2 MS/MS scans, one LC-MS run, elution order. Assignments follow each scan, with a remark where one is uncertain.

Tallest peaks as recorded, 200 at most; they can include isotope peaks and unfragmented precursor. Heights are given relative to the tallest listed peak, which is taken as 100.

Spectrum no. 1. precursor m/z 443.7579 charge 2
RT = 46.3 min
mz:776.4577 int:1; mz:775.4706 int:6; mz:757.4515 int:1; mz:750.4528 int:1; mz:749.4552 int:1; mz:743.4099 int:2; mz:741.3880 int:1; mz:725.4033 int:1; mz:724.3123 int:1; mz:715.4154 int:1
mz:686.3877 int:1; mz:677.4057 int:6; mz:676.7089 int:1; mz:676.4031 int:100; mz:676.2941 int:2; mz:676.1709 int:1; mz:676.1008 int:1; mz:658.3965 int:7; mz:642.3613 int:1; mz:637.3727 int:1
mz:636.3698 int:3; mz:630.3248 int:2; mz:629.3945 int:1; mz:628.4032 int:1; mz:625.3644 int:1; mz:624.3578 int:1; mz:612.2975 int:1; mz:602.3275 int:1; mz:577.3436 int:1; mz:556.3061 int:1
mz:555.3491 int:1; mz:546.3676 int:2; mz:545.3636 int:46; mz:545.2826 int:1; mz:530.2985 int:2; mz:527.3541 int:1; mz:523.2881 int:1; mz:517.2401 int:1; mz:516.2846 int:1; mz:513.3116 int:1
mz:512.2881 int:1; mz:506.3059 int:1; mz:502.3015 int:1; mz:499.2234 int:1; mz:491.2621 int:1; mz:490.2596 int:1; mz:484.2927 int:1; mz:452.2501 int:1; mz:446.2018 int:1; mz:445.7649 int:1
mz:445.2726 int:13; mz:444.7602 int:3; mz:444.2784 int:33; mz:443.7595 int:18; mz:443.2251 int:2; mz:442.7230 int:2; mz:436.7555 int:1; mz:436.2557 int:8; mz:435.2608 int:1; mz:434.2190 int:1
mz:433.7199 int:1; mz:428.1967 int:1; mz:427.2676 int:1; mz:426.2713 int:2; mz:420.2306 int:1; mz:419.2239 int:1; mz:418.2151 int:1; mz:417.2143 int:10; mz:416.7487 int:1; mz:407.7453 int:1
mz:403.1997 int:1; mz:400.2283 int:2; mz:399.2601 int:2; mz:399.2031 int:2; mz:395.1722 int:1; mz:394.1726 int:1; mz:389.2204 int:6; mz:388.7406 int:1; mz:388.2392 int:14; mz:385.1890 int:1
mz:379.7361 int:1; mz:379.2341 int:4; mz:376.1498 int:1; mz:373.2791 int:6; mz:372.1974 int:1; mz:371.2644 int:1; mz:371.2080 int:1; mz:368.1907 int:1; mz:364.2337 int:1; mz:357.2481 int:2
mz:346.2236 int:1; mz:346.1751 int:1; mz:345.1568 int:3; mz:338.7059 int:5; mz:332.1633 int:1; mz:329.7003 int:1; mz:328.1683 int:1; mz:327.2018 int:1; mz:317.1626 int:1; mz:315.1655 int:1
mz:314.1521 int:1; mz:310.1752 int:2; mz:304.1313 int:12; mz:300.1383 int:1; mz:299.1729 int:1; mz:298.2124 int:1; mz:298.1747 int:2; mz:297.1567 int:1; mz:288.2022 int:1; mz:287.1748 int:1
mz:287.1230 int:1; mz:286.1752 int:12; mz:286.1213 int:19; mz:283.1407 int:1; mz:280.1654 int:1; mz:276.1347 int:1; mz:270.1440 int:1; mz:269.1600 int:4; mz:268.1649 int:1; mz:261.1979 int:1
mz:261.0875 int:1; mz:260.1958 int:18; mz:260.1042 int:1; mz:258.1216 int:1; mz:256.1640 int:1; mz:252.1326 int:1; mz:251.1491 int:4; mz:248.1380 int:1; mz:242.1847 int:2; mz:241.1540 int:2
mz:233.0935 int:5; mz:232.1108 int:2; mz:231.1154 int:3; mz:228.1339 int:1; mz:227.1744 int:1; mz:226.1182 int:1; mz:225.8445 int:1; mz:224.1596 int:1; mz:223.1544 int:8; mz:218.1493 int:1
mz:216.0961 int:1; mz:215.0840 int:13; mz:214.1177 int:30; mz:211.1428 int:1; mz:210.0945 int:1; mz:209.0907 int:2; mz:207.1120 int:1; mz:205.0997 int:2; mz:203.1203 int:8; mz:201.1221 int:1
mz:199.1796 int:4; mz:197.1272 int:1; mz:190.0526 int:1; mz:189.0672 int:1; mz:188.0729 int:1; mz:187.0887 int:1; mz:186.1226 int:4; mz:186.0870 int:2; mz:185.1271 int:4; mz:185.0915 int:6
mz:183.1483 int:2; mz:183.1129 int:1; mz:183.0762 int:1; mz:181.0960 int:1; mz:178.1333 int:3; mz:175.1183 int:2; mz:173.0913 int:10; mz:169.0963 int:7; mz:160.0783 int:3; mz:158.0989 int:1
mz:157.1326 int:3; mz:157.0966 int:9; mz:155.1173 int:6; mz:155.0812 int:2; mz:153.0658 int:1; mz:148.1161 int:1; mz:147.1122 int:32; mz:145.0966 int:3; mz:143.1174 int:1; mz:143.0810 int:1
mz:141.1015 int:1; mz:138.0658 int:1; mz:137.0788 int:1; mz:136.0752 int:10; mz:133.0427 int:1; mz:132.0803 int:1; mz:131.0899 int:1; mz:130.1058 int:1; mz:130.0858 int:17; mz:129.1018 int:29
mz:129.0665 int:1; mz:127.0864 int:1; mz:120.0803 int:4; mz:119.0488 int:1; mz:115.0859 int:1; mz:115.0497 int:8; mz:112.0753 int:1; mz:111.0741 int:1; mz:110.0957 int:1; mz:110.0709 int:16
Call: HILAAAYK
Posterior probability: 65%
Alternatives: none of these (prob. 35%)
Fragment ions: 110.0709 H immonium, 111.0741 H immonium M+1, 129.1018 y_1-H2O, 130.0858 y_1-NH3, 130.1058 y_1-H2O M+1, 131.0899 y_1-NH3 M+1, 136.0752 Y immonium, 137.0788 Y immonium M+1, 147.1122 y_1, 148.1161 y_1 M+1, 223.1544 a_2, 224.1596 a_2 M+1, 251.1491 b_2, 310.1752 y_2, 346.2236 b_3-H2O, 364.2337 b_3, 443.7595 p++, 452.2501 y_4, 506.3059 b_5, 523.2881 y_5, 577.3436 b_6, 636.3698 y_6, 637.3727 y_6 M+1, 749.4552 y_7, 750.4528 y_7 M+1

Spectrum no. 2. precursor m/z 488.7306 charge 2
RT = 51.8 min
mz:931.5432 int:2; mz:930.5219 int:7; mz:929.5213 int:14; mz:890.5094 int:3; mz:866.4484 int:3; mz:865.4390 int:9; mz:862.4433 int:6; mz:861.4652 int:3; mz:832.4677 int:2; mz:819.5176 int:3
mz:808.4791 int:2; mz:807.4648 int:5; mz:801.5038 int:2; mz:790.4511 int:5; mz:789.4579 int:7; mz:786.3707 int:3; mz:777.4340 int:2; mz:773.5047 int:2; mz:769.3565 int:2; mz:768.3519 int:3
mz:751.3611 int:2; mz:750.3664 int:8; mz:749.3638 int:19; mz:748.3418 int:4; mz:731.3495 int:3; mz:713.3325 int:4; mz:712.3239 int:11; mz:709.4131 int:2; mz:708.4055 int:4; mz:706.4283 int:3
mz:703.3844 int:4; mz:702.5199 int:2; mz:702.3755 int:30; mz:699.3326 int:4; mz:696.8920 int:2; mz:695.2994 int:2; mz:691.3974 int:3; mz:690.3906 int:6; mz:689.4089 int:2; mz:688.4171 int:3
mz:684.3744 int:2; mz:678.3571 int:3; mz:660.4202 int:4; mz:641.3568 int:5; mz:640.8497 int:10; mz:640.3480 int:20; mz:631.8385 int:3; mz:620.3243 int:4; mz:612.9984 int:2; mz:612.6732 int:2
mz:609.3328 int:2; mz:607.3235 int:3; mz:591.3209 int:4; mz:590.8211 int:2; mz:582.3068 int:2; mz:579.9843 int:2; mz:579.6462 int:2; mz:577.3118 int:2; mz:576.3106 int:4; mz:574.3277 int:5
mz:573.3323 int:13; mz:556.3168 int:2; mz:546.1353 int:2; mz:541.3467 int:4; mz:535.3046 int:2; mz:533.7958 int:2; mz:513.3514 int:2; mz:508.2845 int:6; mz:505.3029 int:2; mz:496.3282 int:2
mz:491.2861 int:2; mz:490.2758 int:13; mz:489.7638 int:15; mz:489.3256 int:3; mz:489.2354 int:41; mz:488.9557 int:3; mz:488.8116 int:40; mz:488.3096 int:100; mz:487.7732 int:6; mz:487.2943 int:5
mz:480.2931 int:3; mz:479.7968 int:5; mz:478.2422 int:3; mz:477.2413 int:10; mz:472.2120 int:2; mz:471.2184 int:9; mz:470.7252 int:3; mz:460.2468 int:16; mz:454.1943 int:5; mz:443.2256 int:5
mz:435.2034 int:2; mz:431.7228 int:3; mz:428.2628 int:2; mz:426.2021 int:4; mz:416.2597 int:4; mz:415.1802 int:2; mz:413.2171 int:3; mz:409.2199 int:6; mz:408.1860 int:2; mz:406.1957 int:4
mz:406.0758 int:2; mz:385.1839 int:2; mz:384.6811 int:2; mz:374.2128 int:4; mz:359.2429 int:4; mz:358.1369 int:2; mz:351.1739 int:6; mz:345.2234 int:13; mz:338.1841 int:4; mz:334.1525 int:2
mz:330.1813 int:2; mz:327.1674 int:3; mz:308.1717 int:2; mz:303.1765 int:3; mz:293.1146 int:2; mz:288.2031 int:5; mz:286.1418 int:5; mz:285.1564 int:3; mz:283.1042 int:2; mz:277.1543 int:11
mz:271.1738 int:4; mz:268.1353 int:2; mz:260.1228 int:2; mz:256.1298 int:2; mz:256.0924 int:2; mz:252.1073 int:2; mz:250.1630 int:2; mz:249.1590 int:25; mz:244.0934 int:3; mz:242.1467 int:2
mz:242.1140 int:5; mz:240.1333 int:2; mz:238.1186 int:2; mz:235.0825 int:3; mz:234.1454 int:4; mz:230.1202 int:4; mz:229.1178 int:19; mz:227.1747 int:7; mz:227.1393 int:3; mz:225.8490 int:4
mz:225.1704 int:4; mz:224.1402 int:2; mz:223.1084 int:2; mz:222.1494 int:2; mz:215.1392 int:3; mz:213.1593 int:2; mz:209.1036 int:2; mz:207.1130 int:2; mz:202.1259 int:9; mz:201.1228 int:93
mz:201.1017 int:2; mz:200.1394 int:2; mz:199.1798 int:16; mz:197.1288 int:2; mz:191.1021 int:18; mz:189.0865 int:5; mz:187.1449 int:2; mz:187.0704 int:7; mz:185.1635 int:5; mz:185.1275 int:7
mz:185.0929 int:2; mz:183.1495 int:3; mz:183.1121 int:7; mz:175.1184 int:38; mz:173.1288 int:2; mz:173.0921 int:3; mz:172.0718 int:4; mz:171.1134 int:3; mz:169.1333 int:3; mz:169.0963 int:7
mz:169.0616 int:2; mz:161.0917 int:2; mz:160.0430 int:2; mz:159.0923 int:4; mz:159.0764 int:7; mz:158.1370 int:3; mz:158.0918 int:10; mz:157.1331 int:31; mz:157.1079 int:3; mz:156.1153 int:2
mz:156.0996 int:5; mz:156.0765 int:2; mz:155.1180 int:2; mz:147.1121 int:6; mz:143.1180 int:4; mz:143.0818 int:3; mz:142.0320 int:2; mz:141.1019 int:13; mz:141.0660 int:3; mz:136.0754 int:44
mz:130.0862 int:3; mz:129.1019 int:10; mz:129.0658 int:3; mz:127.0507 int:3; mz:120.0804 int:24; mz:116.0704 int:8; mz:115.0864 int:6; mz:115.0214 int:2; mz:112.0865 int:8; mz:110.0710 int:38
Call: DIGEGNLSTA
Posterior probability: 25%
Alternatives: none of these (prob. 75%)
Fragment ions: 173.0921 y_2-H2O, 191.1021 y_2, 201.1228 a_2, 202.1259 a_2 M+1, 229.1178 b_2, 230.1202 b_2 M+1, 260.1228 y_3-H2O, 286.1418 b_3, 415.1802 b_4, 454.1943 b_5-H2O, 472.2120 b_5, 699.3326 b_7, 748.3418 y_8, 768.3519 b_8-H2O, 769.3565 b_8-H2O M+1, 786.3707 b_8

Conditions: Organism of origin: Homo sapiens. Digestion enzyme: trypsin. Acquisition details: instrument Q Exactive, fragmentation HCD.